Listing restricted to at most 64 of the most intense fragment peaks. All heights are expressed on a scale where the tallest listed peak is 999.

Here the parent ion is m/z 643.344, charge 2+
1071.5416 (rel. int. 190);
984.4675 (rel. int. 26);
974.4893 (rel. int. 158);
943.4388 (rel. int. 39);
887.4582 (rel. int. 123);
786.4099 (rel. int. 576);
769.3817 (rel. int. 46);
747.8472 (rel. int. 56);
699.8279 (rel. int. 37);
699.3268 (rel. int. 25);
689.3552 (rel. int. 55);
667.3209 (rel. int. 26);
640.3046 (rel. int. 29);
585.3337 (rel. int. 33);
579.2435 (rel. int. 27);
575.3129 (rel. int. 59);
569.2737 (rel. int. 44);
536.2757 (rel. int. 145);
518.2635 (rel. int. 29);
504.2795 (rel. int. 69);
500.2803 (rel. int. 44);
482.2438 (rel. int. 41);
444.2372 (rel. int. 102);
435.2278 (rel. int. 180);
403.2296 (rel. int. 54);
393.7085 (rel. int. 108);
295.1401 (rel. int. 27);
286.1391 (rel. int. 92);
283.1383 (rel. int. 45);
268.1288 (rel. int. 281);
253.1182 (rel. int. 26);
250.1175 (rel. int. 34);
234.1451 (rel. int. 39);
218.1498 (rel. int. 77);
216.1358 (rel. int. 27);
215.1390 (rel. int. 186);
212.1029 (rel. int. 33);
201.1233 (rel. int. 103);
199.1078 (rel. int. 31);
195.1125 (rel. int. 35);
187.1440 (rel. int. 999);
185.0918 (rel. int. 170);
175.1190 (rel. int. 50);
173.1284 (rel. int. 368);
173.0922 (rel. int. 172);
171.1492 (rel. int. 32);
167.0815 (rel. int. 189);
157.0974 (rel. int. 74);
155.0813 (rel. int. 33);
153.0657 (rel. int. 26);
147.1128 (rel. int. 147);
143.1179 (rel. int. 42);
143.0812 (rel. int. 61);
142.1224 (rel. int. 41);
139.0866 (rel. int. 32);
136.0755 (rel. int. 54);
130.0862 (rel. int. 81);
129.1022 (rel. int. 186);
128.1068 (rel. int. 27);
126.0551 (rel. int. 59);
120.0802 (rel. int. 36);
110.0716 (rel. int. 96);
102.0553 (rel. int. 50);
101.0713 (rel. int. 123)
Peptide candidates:
1. TLPSTPNATNAAK	99%
Modified residues: none | Monoisotopic mass: 1284.6674 Da | Share of listed intensity explained: 74% | Cleavages seen: 10 of 12 | Protein match: Flap endonuclease 1 (Fen1, Q7K7A9) | Protein positions: 346-358 | Protein's organism: Drosophila melanogaster | Observed mass: 1284.673 Da
Matched peaks: 187.1440 (a2), 786.4099 (y8), 268.1288 (int(PST-H2O)), 1071.5416 (y11), 167.0815 (int(PS-H2O)), 129.1022 (y1-H2O), 215.1390 (b2), 435.2278 (y9-H2O++), 173.0922 (int(AT)), 185.0918 (int(PS)), 974.4893 (y10), 147.1128 (y1), 536.2757 (y11++), 887.4582 (y9), 393.7085 (y8++), 201.1233 (y2-NH3), 444.2372 (y9++), 286.1391 (int(PST)), 130.0862 (y1-NH3), 218.1498 (y2), 157.0974 (int(PS-CO)), 504.2795 (y5), 143.0812 (int(AA)), 575.3129 (y6), 689.3552 (y7), 403.2296 (y4), 769.3817 (y8-NH3), 283.1383 (int(PNA)), 155.0813 (int(AT-H2O)), 212.1029 (int(PN)), 199.1078 (int(TP))

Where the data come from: Sample organism: Drosophila melanogaster. Protease for the digest: trypsin. Run on Q Exactive, fragmented with HCD.